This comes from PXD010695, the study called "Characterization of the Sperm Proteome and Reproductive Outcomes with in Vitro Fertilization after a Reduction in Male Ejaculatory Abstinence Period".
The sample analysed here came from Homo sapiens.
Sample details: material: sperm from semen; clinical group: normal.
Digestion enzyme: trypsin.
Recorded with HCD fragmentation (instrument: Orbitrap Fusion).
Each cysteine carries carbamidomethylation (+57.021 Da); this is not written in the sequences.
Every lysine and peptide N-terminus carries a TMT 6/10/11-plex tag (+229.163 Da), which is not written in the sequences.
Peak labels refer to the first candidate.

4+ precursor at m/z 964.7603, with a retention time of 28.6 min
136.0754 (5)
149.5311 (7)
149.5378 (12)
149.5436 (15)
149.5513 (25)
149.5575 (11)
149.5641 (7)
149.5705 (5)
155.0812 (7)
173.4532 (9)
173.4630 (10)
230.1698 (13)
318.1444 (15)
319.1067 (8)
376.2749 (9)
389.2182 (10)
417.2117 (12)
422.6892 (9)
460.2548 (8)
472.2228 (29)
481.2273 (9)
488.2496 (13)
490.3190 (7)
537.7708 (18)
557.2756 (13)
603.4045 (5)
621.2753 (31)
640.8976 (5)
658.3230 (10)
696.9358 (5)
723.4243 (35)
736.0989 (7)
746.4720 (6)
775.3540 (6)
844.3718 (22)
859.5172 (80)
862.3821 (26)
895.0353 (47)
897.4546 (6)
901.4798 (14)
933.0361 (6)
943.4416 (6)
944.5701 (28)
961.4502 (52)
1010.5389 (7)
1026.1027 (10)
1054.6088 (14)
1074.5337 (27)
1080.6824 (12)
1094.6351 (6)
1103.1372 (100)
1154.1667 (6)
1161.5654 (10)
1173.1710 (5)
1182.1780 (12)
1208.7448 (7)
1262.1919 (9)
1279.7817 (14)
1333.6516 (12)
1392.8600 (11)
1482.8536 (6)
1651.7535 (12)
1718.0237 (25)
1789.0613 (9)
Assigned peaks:
y1	376.27
y4	723.42
y5	1080.68
y6	1208.74
y7	1279.78
y8	1392.86
y8++	696.94
y9++	746.47
y11	1718.02
y11++	859.52
y12	1789.06
y12++	895.04
y13++	944.57
y14++	1026.10
y15++	1054.61
y16++	1103.14
y18++	1182.18
y19++	1262.19
b3	621.28
b5	775.35
b6	862.38
b7	961.45
b8	1074.53
b9	1161.57
b11	1333.65
b14	1651.75
y16-NH3++	1094.64
y18-H2O++	1173.17
b3-CH4SO	557.28
b6-H2O	844.37
b7-CH4SO	897.45
b7-H2O	943.44
b8-CH4SO	1010.54
int. PG	155.08
int. PGY	318.14
int. CGT	319.11
int. PGYV	417.21
int. PGYVA	488.25
Y immonium	136.08
tag ion	230.17
Peptide: M(ox)EDPGSVLSTACGTPGYVAPEVLAQKPYSK
P(correct): 99%
Calculated monoisotopic mass: 3855.0043 Da; Error: +2.0 ppm; Share of listed intensity explained: 75%; Backbone bonds with an ion: 21 of 29; Taxon: Homo sapiens; Observed mass: 3855.012 Da; Stretches of unproven order: M1-D3, P4-G5, T10-A11, G13-T14, P20-E21, P27-S29